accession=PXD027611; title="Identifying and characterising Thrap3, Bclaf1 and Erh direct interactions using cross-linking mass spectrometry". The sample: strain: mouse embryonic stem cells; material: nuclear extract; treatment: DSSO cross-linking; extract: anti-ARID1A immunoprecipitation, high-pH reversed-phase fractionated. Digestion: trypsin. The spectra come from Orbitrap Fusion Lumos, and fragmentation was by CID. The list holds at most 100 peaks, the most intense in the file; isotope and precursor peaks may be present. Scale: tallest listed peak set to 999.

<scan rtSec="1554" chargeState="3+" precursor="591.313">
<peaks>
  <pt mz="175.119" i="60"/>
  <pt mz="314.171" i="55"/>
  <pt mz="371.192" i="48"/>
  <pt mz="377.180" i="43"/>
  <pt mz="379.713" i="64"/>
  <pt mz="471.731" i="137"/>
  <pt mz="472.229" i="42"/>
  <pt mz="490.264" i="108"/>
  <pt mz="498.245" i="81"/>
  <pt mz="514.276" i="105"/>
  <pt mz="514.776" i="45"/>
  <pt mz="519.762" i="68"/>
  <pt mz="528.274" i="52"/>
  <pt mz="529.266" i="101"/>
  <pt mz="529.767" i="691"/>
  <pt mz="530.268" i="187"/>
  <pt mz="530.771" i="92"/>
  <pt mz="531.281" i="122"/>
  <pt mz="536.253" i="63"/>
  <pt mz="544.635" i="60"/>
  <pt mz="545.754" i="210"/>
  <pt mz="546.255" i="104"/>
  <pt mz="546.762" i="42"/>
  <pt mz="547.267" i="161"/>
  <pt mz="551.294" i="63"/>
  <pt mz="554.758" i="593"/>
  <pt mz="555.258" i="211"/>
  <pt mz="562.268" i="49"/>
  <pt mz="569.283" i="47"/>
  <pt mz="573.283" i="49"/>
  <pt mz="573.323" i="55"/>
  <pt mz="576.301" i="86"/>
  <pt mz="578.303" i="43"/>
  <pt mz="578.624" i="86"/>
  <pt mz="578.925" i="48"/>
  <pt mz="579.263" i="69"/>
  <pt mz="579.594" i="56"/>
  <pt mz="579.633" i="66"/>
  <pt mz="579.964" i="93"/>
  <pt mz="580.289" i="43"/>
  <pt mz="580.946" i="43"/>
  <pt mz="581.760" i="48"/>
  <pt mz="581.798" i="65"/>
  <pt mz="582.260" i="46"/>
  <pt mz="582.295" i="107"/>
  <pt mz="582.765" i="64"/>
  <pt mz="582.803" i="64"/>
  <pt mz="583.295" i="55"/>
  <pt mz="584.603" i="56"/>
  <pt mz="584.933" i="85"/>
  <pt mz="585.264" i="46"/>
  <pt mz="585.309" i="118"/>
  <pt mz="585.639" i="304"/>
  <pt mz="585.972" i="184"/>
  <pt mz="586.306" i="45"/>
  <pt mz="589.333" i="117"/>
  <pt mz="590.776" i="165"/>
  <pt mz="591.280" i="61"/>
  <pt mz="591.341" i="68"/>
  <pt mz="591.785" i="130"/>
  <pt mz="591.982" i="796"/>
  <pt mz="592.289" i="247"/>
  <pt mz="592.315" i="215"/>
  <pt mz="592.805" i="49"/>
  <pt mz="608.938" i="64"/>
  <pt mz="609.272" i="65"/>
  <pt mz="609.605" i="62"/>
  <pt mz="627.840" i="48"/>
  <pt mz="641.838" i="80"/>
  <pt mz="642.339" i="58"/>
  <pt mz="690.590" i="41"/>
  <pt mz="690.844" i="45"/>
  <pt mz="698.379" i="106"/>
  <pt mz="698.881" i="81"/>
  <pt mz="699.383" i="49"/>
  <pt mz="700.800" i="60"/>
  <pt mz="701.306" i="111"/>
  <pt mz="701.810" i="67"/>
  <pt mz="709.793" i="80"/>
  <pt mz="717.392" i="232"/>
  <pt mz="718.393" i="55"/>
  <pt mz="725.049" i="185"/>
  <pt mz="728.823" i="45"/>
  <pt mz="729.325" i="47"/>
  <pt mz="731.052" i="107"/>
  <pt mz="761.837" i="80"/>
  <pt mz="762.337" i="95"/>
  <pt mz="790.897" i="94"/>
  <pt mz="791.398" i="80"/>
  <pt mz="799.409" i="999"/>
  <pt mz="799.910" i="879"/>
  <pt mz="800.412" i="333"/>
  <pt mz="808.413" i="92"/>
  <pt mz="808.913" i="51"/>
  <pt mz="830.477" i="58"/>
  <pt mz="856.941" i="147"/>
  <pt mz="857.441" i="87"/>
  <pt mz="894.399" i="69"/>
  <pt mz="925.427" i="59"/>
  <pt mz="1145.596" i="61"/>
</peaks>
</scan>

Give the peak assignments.
b14++ = 799.409, b14++ isotope = 799.910, b14++ 2nd isotope = 800.412, p-NH3+++ = 585.639, y6+ = 717.392, p-NH3+++ isotope = 585.972, b8++ = 471.731, p-H2O+++ = 585.309, y5+ = 589.333, y4+ = 490.264, b12++ = 698.379, b14-NH3++ = 790.897, y14++ = 808.413, b12++ isotope = 698.881, b11++ = 641.838, b14-NH3++ isotope = 791.398, b9-NH3++ = 519.762, y10+ = 1145.596, y1+ = 175.119, b8-NH3+ = 925.427, b11++ isotope = 642.339, y7+ = 830.477, y6+ isotope = 718.393, b5++ = 314.171, b9++ = 528.274, y14++ isotope = 808.913, b12++ 2nd isotope = 699.383, b6++ = 371.192, p-NH3+++ 2nd isotope = 586.306, y3+ = 377.180, b8++ isotope = 472.229

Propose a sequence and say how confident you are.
{"RRANENSNIQVLSDR": "99%"}